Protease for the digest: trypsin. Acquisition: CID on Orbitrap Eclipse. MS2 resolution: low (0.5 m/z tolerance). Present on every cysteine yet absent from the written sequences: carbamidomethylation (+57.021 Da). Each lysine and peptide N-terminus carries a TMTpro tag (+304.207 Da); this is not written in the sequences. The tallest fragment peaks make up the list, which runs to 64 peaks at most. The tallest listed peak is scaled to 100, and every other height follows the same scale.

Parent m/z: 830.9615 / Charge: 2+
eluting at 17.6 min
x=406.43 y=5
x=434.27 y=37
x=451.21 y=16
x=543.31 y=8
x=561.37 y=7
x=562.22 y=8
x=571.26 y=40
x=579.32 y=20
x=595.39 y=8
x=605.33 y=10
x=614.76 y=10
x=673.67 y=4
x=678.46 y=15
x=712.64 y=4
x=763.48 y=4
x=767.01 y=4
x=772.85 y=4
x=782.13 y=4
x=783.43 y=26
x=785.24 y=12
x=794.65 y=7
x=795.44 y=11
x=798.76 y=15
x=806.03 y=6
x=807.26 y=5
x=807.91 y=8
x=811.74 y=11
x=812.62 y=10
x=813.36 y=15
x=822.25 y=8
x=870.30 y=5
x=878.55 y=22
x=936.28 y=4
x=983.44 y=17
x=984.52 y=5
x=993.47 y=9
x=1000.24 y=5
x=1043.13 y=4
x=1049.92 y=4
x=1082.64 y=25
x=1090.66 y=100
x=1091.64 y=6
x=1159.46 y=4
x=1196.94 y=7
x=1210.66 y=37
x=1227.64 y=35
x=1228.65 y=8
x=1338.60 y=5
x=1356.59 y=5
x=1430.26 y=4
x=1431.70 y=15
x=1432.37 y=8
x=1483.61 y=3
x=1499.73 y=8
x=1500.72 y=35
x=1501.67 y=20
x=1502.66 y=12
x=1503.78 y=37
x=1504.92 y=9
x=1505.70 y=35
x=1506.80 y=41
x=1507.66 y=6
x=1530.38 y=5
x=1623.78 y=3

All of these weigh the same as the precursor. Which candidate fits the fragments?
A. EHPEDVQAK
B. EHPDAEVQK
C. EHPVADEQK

Chosen: B (EHPDAEVQK). Ion matches (b and y): 9 for A, 16 for B and 12 for C.

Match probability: 0.99
Ions assigned: 434.27 (b1), 451.21 (y1), 543.31 (a2), 561.37 (y2-H2O), 571.26 (b2), 579.32 (y2), 605.33 (y8-H2O^2+), 614.76 (y8^2+), 678.46 (y3), 783.43 (b4), 878.55 (y5), 983.44 (b6), 984.52 (b6 isotope), 993.47 (y6), 1082.64 (b7), 1090.66 (y7), 1091.64 (y7 isotope), 1210.66 (b8), 1227.64 (y8), 1228.65 (y8 isotope)